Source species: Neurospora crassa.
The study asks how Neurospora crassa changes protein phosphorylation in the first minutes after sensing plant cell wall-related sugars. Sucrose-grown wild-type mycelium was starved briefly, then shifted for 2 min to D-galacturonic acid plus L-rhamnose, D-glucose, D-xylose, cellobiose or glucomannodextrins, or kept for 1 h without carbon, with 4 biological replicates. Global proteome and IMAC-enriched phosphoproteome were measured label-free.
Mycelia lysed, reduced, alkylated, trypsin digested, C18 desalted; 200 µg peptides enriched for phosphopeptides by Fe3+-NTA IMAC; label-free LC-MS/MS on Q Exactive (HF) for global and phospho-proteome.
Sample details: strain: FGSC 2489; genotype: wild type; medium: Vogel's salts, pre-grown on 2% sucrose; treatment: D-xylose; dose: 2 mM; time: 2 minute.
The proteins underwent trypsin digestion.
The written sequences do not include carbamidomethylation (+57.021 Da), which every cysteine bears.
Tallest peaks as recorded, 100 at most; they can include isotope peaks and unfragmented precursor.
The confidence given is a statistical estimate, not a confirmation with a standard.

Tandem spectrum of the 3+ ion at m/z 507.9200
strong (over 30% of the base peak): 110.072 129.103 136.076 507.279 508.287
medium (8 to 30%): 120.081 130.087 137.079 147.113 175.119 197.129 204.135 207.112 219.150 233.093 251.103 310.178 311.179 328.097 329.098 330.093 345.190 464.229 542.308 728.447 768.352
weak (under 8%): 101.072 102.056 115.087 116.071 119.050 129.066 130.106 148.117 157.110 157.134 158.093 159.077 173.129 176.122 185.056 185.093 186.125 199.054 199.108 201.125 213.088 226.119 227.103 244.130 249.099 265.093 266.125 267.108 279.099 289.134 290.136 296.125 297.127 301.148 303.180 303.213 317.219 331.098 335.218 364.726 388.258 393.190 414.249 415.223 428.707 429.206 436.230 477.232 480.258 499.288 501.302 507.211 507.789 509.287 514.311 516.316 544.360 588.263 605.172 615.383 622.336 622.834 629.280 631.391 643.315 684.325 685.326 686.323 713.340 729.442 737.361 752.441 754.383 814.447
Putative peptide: YDPEHQHVQALGK
Chance of being right: 99%
Backbone bonds with an ion: 8 of 12 | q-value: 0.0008 | Organism: Neurospora crassa | Measured neutral mass: 1520.738 Da
Identified fragments: 147.113 [y1], 204.135 [y2], 317.219 [y3], 388.258 [y4], 516.316 [y5], 615.383 [y6], 752.441 [y7], 622.336 [y11^2], 415.223 [y11^3], 279.099 [b2], 129.103 [y1-H2O], 130.087 [y1-NH3], 186.125 [y2-H2O], 499.288 [y5-NH3], 251.103 [a2], 436.230 [internal HVQA], 629.280 [internal PEHQH], 101.072 [Imm-Q], 102.056 [Imm-E], 110.072 [Imm-H], 136.076 [Imm-Y], 130.106 [y1-H2O isotope], 137.079 [Imm-Y isotope], 148.117 [y1 isotope], 622.834 [y11^2 isotope]